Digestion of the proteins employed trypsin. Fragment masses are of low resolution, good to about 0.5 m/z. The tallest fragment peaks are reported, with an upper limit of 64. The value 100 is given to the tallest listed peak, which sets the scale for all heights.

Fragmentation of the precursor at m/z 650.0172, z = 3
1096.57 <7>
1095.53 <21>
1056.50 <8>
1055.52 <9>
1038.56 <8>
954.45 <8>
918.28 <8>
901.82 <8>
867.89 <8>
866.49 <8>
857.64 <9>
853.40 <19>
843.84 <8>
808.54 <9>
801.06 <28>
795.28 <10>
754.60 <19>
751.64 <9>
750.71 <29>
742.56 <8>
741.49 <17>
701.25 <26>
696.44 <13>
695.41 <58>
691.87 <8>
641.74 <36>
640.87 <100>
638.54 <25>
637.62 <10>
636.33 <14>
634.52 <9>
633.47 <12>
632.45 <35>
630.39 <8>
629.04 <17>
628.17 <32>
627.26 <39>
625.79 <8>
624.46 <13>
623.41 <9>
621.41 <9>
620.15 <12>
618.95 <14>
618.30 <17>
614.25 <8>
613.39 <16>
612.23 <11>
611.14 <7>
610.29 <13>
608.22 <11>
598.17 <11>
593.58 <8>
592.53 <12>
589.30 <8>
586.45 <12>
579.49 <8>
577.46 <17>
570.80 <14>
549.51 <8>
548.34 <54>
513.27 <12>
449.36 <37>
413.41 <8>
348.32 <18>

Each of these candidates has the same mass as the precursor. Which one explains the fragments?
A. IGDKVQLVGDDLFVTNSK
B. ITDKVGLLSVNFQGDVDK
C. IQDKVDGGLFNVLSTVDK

IGDKVQLVGDDLFVTNSK, candidate A. Matches among the b and y ions: 20 for A, 9 for B and 5 for C.

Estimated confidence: 99%
Identified fragments: 695.41 -> y_6, 548.34 -> y_5, 627.26 -> b_12++, 449.36 -> y_4, 750.71 -> b_14++, 801.06 -> b_15++, 701.25 -> b_13++, 1095.53 -> y_10, 754.60 -> b_7, 853.40 -> b_8, 348.32 -> y_3, 570.80 -> b_11++, 696.44 -> y_6 isotope, 624.46 -> b_6-NH3, 513.27 -> b_5 or b_10++, 598.17 -> y_11++, 808.54 -> y_7, 623.41 -> b_6-H2O, 549.51 -> y_5 isotope, 901.82 -> b_17++, 918.28 -> y_17++, 691.87 -> b_13-H2O++, 1038.56 -> y_9, 1096.57 -> y_10 isotope